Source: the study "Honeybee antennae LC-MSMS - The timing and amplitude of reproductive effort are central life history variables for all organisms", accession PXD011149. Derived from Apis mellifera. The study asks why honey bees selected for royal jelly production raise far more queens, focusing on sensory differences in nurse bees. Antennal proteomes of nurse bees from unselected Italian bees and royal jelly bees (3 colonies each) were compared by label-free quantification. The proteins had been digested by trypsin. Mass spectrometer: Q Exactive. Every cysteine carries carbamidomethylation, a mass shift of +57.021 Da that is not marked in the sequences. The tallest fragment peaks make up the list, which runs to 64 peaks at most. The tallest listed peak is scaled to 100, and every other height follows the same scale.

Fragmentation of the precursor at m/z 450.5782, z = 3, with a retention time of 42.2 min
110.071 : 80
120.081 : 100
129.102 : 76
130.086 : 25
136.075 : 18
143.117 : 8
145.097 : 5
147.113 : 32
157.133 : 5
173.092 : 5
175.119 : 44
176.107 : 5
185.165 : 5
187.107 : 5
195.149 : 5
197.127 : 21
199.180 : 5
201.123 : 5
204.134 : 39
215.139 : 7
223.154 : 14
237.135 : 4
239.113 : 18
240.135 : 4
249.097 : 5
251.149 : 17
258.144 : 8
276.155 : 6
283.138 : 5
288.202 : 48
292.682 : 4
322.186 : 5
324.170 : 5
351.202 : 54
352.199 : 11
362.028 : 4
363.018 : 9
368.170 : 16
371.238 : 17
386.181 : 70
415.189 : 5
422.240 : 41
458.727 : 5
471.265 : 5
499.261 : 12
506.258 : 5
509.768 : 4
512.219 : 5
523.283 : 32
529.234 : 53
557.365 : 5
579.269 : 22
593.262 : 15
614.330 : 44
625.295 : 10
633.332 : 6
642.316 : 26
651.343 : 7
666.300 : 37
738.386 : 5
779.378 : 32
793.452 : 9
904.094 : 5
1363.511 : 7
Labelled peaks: 147.11 -> y1+ +K, 204.13 -> y2+ +G, 351.20 -> y3+ +F, 176.11 -> y3++, 422.24 -> y4+ +A, 523.28 -> y5+ +T, 651.34 -> y7+ +GA, 738.39 -> y8+ +S, 322.19 -> y10+++ +IL, 386.18 -> b3+ +FTH, 499.26 -> b4+ +I, 129.10 -> y1-H2O+, 130.09 -> y1-NH3+, 187.11 -> y2-NH3+, 506.26 -> y5-NH3+, 633.33 -> y7-H2O+, 368.17 -> b3-H2O+, 145.10 -> AT-CO internal, 173.09 -> AT internal, 201.12 -> LS internal, 223.15 -> HI-CO internal, 239.11 -> TH internal, 240.14 -> LSG-H2O internal, 251.15 -> HI internal, 258.14 -> LSG internal, 352.20 -> THI internal, 110.07 -> H immonium, 120.08 -> F immonium
Hits:
- FTHILSGATAFGK [near certain]
Formula: C63H96N16O17
Monoisotopic mass: 1348.7139 Da
Precursor mass error: -0.9 ppm
Share of listed intensity explained: 58%
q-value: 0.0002
Protein match: Electron transfer flavoprotein subunit alpha (551710, A0A7M7RA70)
Protein's organism: Apis mellifera
Precursor neutral mass: 1348.713 Da